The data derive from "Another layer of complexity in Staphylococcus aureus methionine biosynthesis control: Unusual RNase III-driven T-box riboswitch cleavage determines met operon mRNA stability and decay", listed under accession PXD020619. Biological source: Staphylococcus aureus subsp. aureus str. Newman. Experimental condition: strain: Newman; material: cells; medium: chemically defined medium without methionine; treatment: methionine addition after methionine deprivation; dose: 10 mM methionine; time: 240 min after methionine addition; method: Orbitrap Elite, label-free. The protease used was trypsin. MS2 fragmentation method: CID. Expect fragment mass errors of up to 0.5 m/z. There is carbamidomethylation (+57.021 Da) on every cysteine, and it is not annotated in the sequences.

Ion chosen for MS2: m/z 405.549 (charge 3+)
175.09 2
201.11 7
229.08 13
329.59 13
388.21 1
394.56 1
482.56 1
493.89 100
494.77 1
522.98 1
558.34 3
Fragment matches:
y1	175.09
a2	201.11
b2	229.08
y8+++	329.59
y8++	493.89
y9++	558.34
Ranking:
* VEPAMIENRR, 90%
Modified residues: none | Chemical formula: C50H87N17O16S | Share of listed intensity explained: 96% | Backbone bonds with an ion: 3 of 9 | Protein match: Elongation factor P (efp, A6QH73) | Position in protein: 60-69 | Precursor neutral mass: 1213.625 Da